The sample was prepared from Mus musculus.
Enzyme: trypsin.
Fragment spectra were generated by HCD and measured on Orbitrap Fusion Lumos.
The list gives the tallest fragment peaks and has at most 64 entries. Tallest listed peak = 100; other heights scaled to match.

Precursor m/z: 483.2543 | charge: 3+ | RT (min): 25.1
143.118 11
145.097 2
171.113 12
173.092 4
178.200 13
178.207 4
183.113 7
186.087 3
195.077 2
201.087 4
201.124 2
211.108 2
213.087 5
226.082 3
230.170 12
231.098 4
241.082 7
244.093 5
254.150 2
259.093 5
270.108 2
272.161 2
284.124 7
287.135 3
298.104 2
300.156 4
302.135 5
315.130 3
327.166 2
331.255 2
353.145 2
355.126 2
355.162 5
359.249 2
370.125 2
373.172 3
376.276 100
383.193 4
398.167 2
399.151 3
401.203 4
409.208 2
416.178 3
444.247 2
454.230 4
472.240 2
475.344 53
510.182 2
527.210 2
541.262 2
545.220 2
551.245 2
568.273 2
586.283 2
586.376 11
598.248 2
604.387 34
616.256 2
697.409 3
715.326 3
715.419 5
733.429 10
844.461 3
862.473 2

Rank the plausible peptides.
VAETANEEEVK(tmt), 99%

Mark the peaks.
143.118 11 a2
145.097 2 int TA-CO
171.113 12 b2
173.092 4 int TA
178.200 13 unassigned
178.207 4 unassigned
183.113 7 unassigned
186.087 3 int AN
195.077 2 unassigned
201.087 4 int AE
201.124 2 unassigned
211.108 2 unassigned
213.087 5 int ET-H2O
226.082 3 int NE-H2O
230.170 12 cleaved tag
231.098 4 int ET
241.082 7 int EE-H2O
244.093 5 int NE
254.150 2 unassigned
259.093 5 int EE
270.108 2 unassigned
272.161 2 a3
284.124 7 int AET-H2O
287.135 3 int TAN
298.104 2 unassigned
300.156 4 b3
302.135 5 int AET
315.130 3 int ANE
327.166 2 unassigned
331.255 2 unassigned
353.145 2 unassigned
355.126 2 unassigned
355.162 5 unassigned
359.249 2 y1-NH3
370.125 2 unassigned
373.172 3 int AETA
376.276 100 y1
383.193 4 b4-H2O
398.167 2 unassigned
399.151 3 unassigned
401.203 4 b4
409.208 2 unassigned
416.178 3 int ETAN
444.247 2 a5
454.230 4 b5-H2O
472.240 2 b5
475.344 53 y2
510.182 2 unassigned
527.210 2 unassigned
541.262 2 unassigned
545.220 2 unassigned
551.245 2 unassigned
568.273 2 b6-H2O
586.283 2 b6
586.376 11 y3-H2O
598.248 2 unassigned
604.387 34 y3
616.256 2 unassigned
697.409 3 unassigned
715.326 3 b7
715.419 5 y4-H2O
733.429 10 y4
844.461 3 y5-H2O
862.473 2 y5

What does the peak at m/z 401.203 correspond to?
m/z 401.203, ion b4, the first 4 residues (VAET), charge 1+.

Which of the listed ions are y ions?
y1, y2, y3, y4 and y5.